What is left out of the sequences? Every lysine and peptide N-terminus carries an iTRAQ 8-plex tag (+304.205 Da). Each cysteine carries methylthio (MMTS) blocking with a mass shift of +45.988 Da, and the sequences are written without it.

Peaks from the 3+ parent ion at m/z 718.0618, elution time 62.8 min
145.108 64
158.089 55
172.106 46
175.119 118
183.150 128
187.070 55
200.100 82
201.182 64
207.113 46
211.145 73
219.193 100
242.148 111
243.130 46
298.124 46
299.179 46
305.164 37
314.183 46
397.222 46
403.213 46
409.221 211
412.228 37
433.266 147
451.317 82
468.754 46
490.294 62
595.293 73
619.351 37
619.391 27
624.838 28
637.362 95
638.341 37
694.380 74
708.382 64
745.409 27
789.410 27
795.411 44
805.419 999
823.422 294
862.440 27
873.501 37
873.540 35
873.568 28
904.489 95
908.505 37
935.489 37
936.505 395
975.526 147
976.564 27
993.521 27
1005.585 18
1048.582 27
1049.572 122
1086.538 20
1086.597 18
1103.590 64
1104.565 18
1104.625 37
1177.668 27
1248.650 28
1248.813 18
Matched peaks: 158.09 [y1-NH3], 175.12 [y1], 183.15 [int(PL-CO)], 187.07 [int(GE)], 211.15 [int(PL)], 242.15 [int(LQ)], 305.16 [y2-NH3], 403.21 [y7++], 409.22 [y3], 433.27 [b1], 490.29 [b2], 595.29 [y5], 619.35 [b3-H2O], 637.36 [b3], 694.38 [b4], 805.42 [y7], 823.42 [b5], 904.49 [y8], 936.51 [b6], 975.53 [y9], 1086.54 [y10-NH3], 1103.59 [y10], 1177.67 [b8]
Call: QGFGELLQAVPLADSFR
Match probability: 0.99
Modified residues: only the fixed ones; Monoisotopic mass: 2151.1631 Da; Intensity explained: 68%; Bonds covered: 13 of 16; Taxon: Homo sapiens; Order taken from the database: P11-L12, A13-D14, S15-F16

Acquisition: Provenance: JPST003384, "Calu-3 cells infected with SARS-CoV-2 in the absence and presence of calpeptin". Material from Homo sapiens was analysed. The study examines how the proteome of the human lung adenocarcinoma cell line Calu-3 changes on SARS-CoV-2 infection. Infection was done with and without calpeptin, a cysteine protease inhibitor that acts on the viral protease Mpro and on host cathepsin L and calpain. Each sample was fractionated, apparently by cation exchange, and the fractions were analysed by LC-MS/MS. The sample: strain: Calu-3; material: cells. Digestion enzyme: trypsin. Acquisition instrument: TripleTOF 5600.